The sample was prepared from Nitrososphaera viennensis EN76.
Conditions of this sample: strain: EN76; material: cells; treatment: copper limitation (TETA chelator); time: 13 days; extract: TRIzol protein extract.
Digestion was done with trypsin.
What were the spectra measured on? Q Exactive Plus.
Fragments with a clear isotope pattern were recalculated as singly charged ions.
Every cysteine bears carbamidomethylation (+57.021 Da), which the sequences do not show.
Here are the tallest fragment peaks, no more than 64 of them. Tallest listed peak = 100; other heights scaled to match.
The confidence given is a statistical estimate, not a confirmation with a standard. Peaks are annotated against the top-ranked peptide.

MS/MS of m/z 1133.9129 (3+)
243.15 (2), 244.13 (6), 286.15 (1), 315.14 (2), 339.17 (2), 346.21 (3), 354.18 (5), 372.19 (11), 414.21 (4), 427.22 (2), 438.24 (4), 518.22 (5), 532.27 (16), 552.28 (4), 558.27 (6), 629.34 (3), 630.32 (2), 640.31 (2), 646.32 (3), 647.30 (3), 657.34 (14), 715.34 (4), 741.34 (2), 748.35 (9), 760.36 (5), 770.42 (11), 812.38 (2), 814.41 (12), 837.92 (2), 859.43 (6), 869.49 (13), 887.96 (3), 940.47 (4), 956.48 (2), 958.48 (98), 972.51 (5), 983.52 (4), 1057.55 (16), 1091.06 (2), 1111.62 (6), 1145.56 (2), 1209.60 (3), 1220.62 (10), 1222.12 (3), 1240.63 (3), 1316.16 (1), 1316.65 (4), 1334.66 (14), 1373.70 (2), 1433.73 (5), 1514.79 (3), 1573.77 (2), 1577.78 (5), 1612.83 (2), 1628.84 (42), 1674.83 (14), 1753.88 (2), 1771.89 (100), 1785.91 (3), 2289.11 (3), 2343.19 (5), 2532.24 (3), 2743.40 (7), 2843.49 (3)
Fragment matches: 346.21 = y3 +QAK | 532.27 = y5 +GE | 647.30 = y6 +D | 748.35 = y7 +T | 958.48 = y9 +PI | 1057.55 = y10 +V | 1220.62 = y11 +Y | 1334.66 = y12 +N | 1433.73 = y13 +V | 1577.78 = y15 +GS | 1674.83 = y16 +P | 837.92 = y16²⁺ | 1771.89 = y17 +P | 2289.11 = y22 | 2743.40 = y26 | 1514.79 = y28²⁺ +WV | 244.13 = b2 +DK | 372.19 = b3 +Q | 558.27 = b4 +W | 657.34 = b5 +V | 770.42 = b6 +I | 869.49 = b7 +V | 1111.62 = b9 +NK | 1628.84 = b14 | 2343.19 = b21 | 1316.65 = y12-H2O | 1753.88 = y17-H2O | 354.18 = b3-H2O | 640.31 = b5-NH3 | 629.34 = a5 | 243.15 = internal NK | 286.15 = internal WV | 315.14 = internal QW | 339.17 = internal PPGS | 414.21 = internal QWV | 427.22 = internal PITD | 438.24 = internal PPGSV | 518.22 = internal PSGFE | 552.28 = internal PPGSVN
Top candidate: DKQWVIVNKPSGFEPPGSVNYVPITDGEQAK (99%)
Mods: none
Formula: C154H235N39O48
Theoretical neutral mass: 3398.7147 Da
Mass error: +0.6 ppm
Matched intensity: 85%
Bond coverage: 19 of 30
Order taken from the database: D1-K2, N8-K9, P10-E14, G17-S18, P23-I24, G27-E28, Q29-K31